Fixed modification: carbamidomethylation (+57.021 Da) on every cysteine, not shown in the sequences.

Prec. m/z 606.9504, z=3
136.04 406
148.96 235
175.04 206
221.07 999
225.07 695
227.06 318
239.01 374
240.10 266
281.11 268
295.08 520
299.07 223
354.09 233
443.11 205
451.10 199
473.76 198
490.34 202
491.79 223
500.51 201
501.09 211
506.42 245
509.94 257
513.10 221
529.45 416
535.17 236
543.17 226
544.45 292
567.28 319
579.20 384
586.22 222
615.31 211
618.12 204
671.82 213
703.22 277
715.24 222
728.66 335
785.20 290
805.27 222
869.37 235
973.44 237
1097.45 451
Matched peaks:
136.04 → imm Y
509.94 → b9-H2O++
543.17 → b5-NH3
567.28 → b10-H2O++
Possible sequences:
#1 GM(ox)NQLFESIDGFYPGK - 60%
Measured neutral mass: 1817.829 Da

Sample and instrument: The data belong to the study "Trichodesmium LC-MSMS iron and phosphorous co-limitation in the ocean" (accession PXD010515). The biological material was derived from Trichodesmium erythraeum IMS101. Experimental condition: strain: IMS101. Proteins were cut into peptides with trypsin. MS instrument: Orbitrap Fusion. Fragment tolerance: 0.5 m/z.